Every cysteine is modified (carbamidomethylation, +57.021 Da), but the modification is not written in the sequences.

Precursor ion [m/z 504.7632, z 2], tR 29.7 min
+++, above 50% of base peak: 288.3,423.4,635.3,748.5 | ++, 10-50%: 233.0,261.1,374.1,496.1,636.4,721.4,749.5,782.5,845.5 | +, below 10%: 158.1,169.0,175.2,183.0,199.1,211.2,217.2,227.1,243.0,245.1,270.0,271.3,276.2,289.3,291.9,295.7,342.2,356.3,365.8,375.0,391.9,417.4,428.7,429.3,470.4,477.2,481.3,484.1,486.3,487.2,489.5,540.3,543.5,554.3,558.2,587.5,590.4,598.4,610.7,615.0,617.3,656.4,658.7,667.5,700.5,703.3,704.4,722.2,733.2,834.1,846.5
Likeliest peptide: YPLMSEIR, 99%
Calculated mass: 1007.5110 Da
Error: +0.8 ppm
Intensity explained: 78%
Cleavages seen: 5 of 7
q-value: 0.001
Measured neutral mass: 1007.512 Da
Order taken from the database: M4-E6
Matched peaks: 175.2: y1; 233.0: a2; 261.1: b2; 288.3: y2; 356.3: b3-H2O; 374.1: b3; 375.0: b3 isotope; 423.4: y7 2+; 486.3: y4-H2O; 496.1: precursor-H2O 2+; 617.3: y5-H2O; 635.3: y5; 636.4: y5 isotope; 703.3: b6-H2O; 704.4: b6-H2O isotope; 721.4: b6; 722.2: b6 isotope; 748.5: y6; 749.5: y6 isotope; 845.5: y7; 846.5: y7 isotope

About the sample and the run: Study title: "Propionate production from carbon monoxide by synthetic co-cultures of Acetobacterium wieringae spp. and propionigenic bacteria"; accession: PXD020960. The study's record names Acetobacterium wieringae and Anaerotignum neopropionicum DSM 3847. Experimental condition: strain: Acetobacterium wieringae strain JM + Anaerotignum neopropionicum DSM 3847; material: cell pellet; treatment: carbon monoxide with 20 mM acetate; medium: basal medium with 1 mM formate, 0.1 g/L yeast extract, 20 mM acetate, CO/N2/CO2 (50:30:20) headspace; time: day 15; extract: SDS lysate, in-gel trypsin digest; fraction: gel slice 1. The digest was prepared with trypsin. Spectra were recorded on LTQ Orbitrap using CID fragmentation. Low-resolution MS/MS; allow 0.5 m/z on fragment masses.